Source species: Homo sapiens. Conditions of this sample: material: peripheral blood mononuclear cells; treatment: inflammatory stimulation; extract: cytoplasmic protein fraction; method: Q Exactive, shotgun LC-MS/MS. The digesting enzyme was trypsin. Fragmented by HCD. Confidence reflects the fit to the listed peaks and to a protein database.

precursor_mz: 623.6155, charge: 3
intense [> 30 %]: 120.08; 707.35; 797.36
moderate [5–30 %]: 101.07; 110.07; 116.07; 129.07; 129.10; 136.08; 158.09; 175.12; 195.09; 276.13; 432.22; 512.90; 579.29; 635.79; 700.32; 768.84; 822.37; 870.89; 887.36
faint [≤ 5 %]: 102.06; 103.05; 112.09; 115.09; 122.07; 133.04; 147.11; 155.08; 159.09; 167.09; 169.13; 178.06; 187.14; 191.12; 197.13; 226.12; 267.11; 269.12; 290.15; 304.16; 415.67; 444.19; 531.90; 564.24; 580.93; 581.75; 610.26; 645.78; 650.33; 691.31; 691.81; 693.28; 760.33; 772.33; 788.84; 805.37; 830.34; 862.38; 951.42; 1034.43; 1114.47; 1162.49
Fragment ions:
y1 +R: 175.12
y2 +E: 304.16
y3 +Q: 432.22
y4 +F: 579.29
y4(2+): 290.15
y5 +A: 650.33
y6 +G: 707.35
y7 +N[Deamidated]: 822.37
y8 +E: 951.42
y9 +Y: 1114.47
y10(2+) +R: 635.79
y11(2+) +E: 700.32
y12(2+) +H: 768.84
y13(2+) +G: 797.36
y13(3+): 531.90
y14(2+) +F: 870.89
y14(3+): 580.93
b2 +GA: 129.07
b3 +F: 276.13
b10: 1162.49
b10(2+): 581.75
b11(2+) +G: 610.26
b12(2+) +A: 645.78
y1-NH3: 158.09
y11-H2O(2+): 691.31
y11-NH3(2+): 691.81
y12-NH3(2+): 760.33
y13-NH3(2+): 788.84
y14-NH3(2+): 862.38
a2: 101.07
GH-CO internal: 167.09
GH internal: 195.09
HE internal: 267.11
RYEN[Deamidated] internal: 564.24
immonium E: 102.06
immonium H: 110.07
immonium R-NH3: 112.09
immonium F: 120.08
immonium Y: 136.08
Candidate: GAFGHERYEN[Deamidated]GAFQER (confidence 99%)
Modifications: deamidation on N10
Elemental formula: C81H113N25O27
Calculated mass: 1867.8238 Da
Protein: Thymidylate kinase (DTYMK, P23919)
Residues whose order the peaks leave open: G1-A2